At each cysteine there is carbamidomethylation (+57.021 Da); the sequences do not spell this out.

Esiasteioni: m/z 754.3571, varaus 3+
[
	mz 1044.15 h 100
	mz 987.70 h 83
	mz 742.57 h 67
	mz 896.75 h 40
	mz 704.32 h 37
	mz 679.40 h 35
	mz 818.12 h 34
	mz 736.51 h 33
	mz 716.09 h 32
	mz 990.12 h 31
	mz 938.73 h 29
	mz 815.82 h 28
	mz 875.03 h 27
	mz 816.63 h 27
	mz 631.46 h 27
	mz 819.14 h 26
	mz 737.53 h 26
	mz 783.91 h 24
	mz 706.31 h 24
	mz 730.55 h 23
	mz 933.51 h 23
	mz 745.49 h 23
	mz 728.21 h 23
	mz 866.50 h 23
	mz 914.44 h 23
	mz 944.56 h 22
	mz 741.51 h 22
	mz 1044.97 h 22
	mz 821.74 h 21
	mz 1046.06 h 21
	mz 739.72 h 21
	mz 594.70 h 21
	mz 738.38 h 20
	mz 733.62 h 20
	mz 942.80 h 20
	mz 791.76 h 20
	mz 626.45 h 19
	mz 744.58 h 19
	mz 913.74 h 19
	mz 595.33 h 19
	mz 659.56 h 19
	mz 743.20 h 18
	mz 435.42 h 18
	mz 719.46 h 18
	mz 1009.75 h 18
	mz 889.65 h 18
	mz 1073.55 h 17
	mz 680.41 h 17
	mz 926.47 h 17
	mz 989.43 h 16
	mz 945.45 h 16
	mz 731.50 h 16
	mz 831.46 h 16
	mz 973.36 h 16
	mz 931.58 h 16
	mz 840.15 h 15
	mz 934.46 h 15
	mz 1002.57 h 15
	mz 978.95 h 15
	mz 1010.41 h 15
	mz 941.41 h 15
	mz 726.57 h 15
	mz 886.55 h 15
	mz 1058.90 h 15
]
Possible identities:
* ELGPSFSLLESCDM(+15.99)PFFIR	very strong, 99%
Formula: C102H153N23O31S2; Error: -2.2 ppm; Cleavages seen: 10 of 18; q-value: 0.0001; Precursor neutral mass: 2260.049 Da; Stretches of unproven order: E1-S5, S7-L8, S11-C12, D13-M14, P15-F16
Fragment ions: 435.42 (y3+), 594.70 (y9++), 659.56 (y10++), 679.40 (y5+), 680.41 (y5+ isotope), 716.09 (y11++), 791.76 (b14++), 815.82 (y13++), 831.46 (b8+), 889.65 (y14++), 941.41 (y7+), 944.56 (b9+), 945.45 (b9+ isotope), 987.70 (b17++), 1044.15 (b18++), 1073.55 (b10+)

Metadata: Species: Magallana gigas. Sample details: material: gill mitochondria; extract: phosphoprotein-enriched mitochondrial proteins. Protein digestion was performed with trypsin. Fragment m/z values are accurate only to about 0.5.